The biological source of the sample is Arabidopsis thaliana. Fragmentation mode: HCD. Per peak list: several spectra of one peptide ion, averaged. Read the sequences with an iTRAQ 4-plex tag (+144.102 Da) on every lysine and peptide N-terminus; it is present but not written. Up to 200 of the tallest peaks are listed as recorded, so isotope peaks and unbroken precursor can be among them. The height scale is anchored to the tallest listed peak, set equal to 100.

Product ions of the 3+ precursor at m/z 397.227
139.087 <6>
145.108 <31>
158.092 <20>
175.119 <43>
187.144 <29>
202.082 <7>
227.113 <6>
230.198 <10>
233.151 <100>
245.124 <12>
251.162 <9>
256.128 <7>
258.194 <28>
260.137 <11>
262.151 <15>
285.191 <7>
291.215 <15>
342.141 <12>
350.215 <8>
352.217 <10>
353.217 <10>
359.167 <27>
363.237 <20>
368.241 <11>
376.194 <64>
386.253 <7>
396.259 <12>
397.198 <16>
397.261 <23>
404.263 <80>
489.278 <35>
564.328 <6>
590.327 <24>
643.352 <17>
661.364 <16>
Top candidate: LSSPATLNSR (0.99)
PTMs: only the fixed ones
Molecular formula: C47[13C]3H88N15[15N]O17
Monoisotopic mass: 1188.6584 Da
Share of listed intensity explained: 58%
Cleavages seen: 7 of 9
Order not fixed by the main ion series: S2-P4
Identified fragments:
cleaved tag	145.108
y1-NH3	158.092
y1	175.119
internal NS	202.082
a1	230.198
y2-NH3	245.124
internal SPA	256.128
b1	258.194
y2	262.151
y3-NH3	359.167
y3	376.194
a3	404.263
y4	489.278
y5	590.327
y6-H2O	643.352
y6	661.364